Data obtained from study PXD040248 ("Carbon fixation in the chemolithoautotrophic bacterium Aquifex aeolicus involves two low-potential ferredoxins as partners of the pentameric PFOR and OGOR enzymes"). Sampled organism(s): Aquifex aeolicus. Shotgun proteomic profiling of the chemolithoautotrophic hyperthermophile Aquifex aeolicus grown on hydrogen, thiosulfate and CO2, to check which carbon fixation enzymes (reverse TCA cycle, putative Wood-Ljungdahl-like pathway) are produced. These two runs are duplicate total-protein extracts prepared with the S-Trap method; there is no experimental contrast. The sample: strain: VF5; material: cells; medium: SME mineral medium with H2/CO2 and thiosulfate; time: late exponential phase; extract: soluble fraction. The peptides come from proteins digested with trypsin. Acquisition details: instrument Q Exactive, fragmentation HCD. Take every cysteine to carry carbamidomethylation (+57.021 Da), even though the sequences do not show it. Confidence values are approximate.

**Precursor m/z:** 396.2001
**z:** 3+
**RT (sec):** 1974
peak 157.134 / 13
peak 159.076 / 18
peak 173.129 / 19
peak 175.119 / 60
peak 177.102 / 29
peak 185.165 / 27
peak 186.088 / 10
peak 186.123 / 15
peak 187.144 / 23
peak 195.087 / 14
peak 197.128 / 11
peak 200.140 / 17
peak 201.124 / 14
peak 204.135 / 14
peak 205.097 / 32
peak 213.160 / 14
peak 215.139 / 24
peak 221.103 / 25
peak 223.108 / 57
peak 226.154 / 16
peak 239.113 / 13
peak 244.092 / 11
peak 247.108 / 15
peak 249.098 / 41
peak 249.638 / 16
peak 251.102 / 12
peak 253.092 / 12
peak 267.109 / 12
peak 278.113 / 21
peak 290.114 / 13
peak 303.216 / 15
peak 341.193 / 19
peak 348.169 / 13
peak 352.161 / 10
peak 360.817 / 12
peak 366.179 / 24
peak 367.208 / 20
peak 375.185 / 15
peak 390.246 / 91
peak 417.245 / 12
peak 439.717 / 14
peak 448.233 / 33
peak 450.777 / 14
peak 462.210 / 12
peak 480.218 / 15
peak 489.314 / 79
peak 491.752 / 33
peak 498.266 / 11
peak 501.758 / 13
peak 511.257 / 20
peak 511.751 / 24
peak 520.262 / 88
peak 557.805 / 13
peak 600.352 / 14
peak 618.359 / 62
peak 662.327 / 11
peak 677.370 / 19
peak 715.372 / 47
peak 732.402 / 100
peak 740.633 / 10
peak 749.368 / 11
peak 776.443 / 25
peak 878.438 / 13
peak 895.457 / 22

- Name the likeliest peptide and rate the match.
  #1 FGSYNEVSKR (firm)

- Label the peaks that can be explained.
  732.402 → y6
390.246 → y3
520.262 → y9(2+)
489.314 → y4
618.359 → y5
175.119 → y1
223.108 → internal SY-CO
715.372 → y6-NH3
491.752 → y8(2+)
448.233 → y7(2+)
205.097 → b2
177.102 → a2
511.751 → y9-NH3(2+)
895.457 → y7
278.113 → internal YN
511.257 → y9-H2O(2+)
303.216 → y2
600.352 → y5-H2O
439.717 → y7-NH3(2+)
878.438 → y7-NH3
251.102 → internal SY
244.092 → internal NE

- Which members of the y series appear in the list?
  y1, y2, y3, y4, y5, y6, y7, y8 and y9.